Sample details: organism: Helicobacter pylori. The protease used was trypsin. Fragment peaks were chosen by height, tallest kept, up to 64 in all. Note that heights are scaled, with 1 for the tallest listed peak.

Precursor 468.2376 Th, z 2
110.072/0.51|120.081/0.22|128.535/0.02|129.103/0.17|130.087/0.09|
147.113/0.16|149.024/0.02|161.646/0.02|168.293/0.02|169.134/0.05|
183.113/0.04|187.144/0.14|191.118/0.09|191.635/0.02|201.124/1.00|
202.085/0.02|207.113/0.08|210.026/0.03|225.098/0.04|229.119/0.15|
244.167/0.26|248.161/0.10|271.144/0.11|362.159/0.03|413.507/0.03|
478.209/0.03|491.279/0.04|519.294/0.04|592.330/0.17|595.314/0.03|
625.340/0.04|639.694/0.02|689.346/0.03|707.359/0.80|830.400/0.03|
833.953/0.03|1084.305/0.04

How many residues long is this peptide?
Length: 9 residues.

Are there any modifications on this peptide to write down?
Negative.

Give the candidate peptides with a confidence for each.
DLDTSGVTK
Match probability: 99%

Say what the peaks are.
* 129.103 = y1-H2O
* 130.087 = y1-NH3
* 147.113 = y1
* 201.124 = a2
* 229.119 = b2
* 248.161 = y2
* 491.279 = y5
* 592.330 = y6
* 689.346 = y7-H2O
* 707.359 = y7

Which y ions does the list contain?
y1, y2, y5, y6 and y7.

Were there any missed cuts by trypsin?
Missed sites: 0.

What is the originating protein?
Plasminogen-binding N-terminal domain-containing protein (HG562_04365, A0AAE7PB67, Helicobacter pylori), residues 192 to 200.

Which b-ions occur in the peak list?
b2.